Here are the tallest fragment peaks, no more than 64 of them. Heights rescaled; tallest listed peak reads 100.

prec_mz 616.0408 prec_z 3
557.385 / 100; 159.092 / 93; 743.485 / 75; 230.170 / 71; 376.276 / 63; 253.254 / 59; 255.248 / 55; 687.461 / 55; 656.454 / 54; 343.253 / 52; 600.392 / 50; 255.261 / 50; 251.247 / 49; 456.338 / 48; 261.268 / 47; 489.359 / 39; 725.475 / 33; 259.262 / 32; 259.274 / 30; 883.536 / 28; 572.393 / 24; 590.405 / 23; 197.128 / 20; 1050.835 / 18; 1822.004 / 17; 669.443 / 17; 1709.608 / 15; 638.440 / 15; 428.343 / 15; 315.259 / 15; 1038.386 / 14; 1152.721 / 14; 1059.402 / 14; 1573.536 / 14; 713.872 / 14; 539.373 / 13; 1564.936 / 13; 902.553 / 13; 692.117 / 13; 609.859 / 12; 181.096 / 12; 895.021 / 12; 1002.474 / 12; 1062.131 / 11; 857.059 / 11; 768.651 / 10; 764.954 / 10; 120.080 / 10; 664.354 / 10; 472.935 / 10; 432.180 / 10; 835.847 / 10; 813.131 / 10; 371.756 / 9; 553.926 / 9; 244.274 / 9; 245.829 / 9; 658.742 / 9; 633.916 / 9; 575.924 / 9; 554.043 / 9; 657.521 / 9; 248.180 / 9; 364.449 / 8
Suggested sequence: (tmt)-LITVSWTEPTIK(tmt) 0.99
Modifications: a TMT 6/10/11-plex tag on the N-terminus and a TMT 6/10/11-plex tag on K12; Monoisotopic mass: 1845.1017 Da; Precursor mass error: -0.6 ppm; Bonds covered: 9 of 11; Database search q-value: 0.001; Source protein: Uncharacterized protein (MGAL_10B058600, A0A8B6F3H4); Taxon: Mytilus galloprovincialis; Residues whose order the peaks leave open: W6-E8
Assigned peaks: {"557.39": "b3", "159.09": "immonium W", "743.49": "b5", "230.17": "cleaved tag", "376.28": "y1", "687.46": "y4", "656.45": "b4", "343.25": "b1", "456.34": "b2", "489.36": "y2", "725.48": "b5-H2O", "572.39": "y3-H2O", "590.41": "y3", "669.44": "y4-H2O", "638.44": "b4-H2O", "428.34": "a2", "315.26": "a1", "539.37": "b3-H2O"}

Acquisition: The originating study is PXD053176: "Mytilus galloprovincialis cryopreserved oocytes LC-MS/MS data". The sample derives from Mytilus galloprovincialis. Sample details: material: oocytes; multiplexed conditions: seawater control, DMSO 1.5 M, ethylene glycol 1.5 M, each cryoprotectant with flash freezing or monitored slow freezing; fraction: 7. Digestion of the proteins employed trypsin. These spectra were measured on LTQ Orbitrap Elite.